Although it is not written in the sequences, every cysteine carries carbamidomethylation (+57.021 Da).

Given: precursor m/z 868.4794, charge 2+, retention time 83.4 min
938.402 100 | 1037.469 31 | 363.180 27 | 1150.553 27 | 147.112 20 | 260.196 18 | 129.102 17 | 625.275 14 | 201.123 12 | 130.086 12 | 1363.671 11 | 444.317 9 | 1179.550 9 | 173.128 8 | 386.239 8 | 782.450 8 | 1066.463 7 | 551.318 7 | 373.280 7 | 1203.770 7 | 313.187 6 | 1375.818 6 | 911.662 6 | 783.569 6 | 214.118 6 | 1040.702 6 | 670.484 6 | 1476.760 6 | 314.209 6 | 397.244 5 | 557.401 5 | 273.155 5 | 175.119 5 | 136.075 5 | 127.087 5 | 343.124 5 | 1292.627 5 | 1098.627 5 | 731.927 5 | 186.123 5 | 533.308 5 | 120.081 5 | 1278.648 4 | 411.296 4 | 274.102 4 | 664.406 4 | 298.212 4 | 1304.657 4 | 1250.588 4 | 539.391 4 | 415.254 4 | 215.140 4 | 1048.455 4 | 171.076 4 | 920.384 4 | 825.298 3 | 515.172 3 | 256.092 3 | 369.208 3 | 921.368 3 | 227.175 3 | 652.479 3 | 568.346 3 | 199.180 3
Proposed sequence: GDTSGDYEKLLLALIK
Est. probability: 99%
Mods: none
Molecular formula: C78H130N18O26
Intensity explained: 37%
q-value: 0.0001
Measured neutral mass: 1734.944 Da
Peaks accounted for: 147.112 is y1, 260.196 is y2, 129.102 is y1-H2O, 130.086 is y1-NH3, 1363.671 is b13, 444.317 is y4, 1179.550 is b11, 782.450 is y14^2, 1066.463 is b10, 373.280 is y3, 1203.770 is y10, 1375.818 is y12, 911.662 is y8, 783.569 is y7, 1040.702 is y9, 670.484 is y6, 1476.760 is b14, 557.401 is y5, 136.075 is Imm-Y, 343.124 is b4-H2O, 1292.627 is b12, 731.927 is y13^2, 411.296 is LLLA internal, 274.102 is b3, 298.212 is LLA internal, 1048.455 is b10-H2O, 515.172 is b6-H2O, 256.092 is b3-H2O

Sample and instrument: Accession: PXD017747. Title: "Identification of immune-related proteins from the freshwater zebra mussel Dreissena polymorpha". Organism of origin: Dreissena polymorpha. Protein cleavage by trypsin. The instrument was Q Exactive HF.